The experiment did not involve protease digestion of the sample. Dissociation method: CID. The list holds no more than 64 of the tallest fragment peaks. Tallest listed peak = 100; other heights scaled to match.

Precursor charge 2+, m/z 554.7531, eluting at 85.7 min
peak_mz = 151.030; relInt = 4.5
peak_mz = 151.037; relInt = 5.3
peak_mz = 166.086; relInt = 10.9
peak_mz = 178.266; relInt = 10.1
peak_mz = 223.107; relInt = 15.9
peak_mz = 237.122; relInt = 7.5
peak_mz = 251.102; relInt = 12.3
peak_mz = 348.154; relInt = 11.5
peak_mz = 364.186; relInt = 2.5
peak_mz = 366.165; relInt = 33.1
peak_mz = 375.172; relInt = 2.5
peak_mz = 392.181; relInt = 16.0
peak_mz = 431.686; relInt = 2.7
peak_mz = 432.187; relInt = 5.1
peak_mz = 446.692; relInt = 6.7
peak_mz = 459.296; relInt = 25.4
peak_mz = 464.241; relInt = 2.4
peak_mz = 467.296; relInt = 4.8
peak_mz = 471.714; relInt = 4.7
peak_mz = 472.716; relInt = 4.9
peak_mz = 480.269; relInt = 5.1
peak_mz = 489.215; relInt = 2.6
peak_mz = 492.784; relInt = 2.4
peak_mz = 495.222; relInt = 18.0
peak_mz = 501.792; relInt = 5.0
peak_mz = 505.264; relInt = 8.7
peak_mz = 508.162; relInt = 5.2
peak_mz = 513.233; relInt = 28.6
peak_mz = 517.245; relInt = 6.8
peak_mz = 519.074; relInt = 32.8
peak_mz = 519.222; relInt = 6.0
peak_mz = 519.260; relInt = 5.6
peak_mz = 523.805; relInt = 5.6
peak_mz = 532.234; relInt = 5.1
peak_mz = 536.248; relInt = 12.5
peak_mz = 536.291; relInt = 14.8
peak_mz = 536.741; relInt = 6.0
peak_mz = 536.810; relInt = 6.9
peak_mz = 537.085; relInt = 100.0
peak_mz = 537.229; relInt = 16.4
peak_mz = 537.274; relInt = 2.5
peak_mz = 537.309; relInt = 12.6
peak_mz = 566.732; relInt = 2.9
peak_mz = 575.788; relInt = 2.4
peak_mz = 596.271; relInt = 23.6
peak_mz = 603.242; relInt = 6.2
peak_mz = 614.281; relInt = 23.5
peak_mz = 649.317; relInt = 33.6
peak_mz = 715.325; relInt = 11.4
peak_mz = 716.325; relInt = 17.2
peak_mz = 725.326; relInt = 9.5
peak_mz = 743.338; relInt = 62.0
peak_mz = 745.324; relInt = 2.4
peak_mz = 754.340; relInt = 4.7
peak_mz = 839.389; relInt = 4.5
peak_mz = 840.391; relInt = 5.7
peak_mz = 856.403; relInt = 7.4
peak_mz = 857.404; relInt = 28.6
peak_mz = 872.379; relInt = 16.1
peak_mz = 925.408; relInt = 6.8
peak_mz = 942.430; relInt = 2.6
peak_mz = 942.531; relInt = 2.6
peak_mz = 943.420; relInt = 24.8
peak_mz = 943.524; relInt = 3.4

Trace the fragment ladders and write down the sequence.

From precursor m/z 554.7531 and charge 2+, the neutral mass comes to 1107.492 Da.

The y series is read from the C-terminus and starts from water plus a proton (19.018):
y1 166.086: +147.068 = F
y2 237.122: +71.036 = A
y3 366.165: +129.043 = E
y4 513.233: +147.068 = F
y5 614.281: +101.048 = T
From the last y ion up to MH+: 494.22 = a gap (residues unknown)

b ions in order from the N-terminus, measured from a proton (1.007):
b2 251.102: +250.095 = tentatively C + F, or S + Y, order unknown
b3 348.154: +97.052 = P
b4 495.222: +147.068 = F
b5 596.271: +101.049 = T
b6 743.338: +147.067 = F
b7 872.379: +129.041 = E
b8 943.420: +71.041 = A
Step from the last b ion to MH+ less water: 147.07 = F

The steps fix [250.095 Da]PFTFEAF, where a mass stands for residues that they leave open.

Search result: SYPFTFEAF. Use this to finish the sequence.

SY accounts for the 250.095 gap (calc. 250.095).
Total: 1107.491 Da calculated, 1107.492 Da from the precursor.

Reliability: very strong
Interpreted peaks:
- 166.086: y1
- 223.107: a2
- 237.122: y2
- 251.102: b2
- 348.154: b3
- 366.165: y3
- 495.222: b4
- 513.233: y4
- 596.271: b5
- 614.281: y5
- 725.326: b6-H2O
- 743.338: b6
- 840.391: y7-H2O
- 872.379: b7
- 925.408: b8-H2O
- 943.420: b8